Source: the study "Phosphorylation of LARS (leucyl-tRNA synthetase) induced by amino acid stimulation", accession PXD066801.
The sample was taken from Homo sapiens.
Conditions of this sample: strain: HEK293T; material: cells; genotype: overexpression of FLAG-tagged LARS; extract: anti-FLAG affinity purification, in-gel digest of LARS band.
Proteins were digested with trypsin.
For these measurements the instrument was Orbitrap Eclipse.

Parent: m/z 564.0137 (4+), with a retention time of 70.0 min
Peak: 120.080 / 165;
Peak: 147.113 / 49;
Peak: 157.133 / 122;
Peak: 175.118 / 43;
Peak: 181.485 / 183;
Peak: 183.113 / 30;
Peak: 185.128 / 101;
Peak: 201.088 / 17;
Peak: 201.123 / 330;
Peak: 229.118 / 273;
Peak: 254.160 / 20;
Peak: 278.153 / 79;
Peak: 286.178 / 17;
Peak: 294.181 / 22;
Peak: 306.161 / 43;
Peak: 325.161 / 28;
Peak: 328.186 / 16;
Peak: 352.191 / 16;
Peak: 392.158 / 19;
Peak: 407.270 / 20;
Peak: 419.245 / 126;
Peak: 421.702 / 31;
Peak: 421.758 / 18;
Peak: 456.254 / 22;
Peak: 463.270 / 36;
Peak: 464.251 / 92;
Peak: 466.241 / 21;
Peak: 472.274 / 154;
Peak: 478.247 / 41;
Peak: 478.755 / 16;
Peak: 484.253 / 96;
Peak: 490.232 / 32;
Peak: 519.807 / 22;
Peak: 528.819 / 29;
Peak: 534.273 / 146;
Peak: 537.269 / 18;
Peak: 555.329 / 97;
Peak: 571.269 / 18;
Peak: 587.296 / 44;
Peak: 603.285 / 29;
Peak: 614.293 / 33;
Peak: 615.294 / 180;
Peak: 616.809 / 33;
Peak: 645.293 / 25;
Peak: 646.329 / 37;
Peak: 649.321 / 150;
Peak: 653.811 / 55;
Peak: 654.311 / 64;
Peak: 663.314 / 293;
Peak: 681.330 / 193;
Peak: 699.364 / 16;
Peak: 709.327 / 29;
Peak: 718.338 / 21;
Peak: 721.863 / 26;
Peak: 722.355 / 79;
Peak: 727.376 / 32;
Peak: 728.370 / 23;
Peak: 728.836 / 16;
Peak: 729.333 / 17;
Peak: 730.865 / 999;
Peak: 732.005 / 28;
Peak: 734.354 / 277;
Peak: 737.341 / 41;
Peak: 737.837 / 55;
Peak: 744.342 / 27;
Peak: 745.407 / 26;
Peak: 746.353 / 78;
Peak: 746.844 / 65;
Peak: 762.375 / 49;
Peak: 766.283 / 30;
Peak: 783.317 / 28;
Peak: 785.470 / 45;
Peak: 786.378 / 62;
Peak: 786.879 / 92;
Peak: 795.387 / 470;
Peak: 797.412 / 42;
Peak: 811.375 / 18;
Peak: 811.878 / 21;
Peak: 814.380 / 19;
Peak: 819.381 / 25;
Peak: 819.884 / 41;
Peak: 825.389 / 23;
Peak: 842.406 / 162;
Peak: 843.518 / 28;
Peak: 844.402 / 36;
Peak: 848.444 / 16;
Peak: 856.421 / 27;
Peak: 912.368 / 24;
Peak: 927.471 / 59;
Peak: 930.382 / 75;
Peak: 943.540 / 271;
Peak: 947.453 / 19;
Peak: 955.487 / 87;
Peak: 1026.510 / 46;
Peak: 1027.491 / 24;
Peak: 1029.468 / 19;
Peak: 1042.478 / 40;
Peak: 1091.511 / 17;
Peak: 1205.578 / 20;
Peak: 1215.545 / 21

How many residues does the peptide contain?
The peptide has 18 residues.

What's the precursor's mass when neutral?
The m/z less the proton mass (1.00728), all multiplied by 4, is 2252.026 Da.

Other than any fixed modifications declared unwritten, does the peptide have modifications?
Yes, the peptide has carbamidomethylation on C11.

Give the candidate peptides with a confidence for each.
{"RPETMFGQTNC[Carbamidomethyl]WVRPDMK": "99%"}

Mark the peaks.
120.080 = imm. F; 147.113 = y1; 254.160 = b2; 278.153 = y2; 466.241 = y7^2; 484.253 = b4; 490.232 = y4; 587.296 = a5; 603.285 = y9^2; 615.294 = b5; 645.293 = y10-NH3^2; 646.329 = y5; 653.811 = y10^2; 654.311 = y10^2 M+1; 709.327 = y11-NH3^2; 728.370 = y6-NH3; 737.341 = y12-H2O^2; 737.837 = y12-NH3^2; 744.342 = b6-H2O; 745.407 = y6; 746.353 = y12^2; 762.375 = b6; 811.375 = y13-NH3^2; 811.878 = y13-NH3^2 M+1; 819.381 = b7; 819.884 = y13^2; 947.453 = b8; 1091.511 = y8; 1205.578 = y9